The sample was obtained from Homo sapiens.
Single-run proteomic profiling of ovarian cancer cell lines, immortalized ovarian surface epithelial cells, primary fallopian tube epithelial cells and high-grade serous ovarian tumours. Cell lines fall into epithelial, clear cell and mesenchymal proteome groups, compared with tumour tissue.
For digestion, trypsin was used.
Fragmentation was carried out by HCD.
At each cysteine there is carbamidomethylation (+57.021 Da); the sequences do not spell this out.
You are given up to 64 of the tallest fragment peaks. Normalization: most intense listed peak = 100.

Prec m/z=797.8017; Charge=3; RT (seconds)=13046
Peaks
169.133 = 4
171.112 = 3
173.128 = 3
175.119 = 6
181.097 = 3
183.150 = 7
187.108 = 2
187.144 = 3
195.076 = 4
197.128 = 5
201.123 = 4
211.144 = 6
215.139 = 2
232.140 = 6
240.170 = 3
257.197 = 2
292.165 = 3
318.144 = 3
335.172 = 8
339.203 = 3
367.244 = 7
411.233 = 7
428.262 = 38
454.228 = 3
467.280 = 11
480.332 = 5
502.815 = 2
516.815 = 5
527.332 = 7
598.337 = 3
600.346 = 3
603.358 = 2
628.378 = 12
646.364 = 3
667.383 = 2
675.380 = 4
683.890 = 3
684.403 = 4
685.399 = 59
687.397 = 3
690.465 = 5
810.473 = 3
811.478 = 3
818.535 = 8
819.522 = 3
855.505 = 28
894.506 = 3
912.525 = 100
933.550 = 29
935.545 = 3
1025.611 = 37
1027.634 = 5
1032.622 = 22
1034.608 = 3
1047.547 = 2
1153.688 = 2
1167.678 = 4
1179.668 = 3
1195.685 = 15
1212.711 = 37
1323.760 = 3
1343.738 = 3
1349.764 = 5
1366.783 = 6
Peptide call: PLRLPLQDVYK(carb)IGGIGTVPVGR (near certain, 99%)
Mods: carbamylation on K11 | Chemical formula: C109H183N31O29 | Precursor error: +1.5 ppm | Backbone bonds with an ion: 16 of 21
Fragment assignments: 169.133 [internal-VP-CO]; 171.112 [internal-IG]; 173.128 [internal-TV-CO]; 175.119 [y1]; 183.150 [a2]; 197.128 [internal-VP]; 201.123 [internal-TV]; 211.144 [b2]; 232.140 [y2]; 335.172 [internal-YK(carb)]; 339.203 [internal-PLQ]; 367.244 [b3]; 411.233 [y4-NH3]; 428.262 [y4]; 454.228 [internal-PLQD]; 467.280 [b8++]; 480.332 [b4]; 516.815 [b9++]; 527.332 [y5]; 628.378 [y6]; 667.383 [y7-H2O]; 675.380 [b11-NH3++]; 683.890 [b11++]; 685.399 [y7]; 690.465 [b6]; 855.505 [y9]; 912.525 [y10]; 933.550 [b8]; 1025.611 [y11]; 1032.622 [b9]; 1195.685 [b10]; 1349.764 [b11-NH3]; 1366.783 [b11]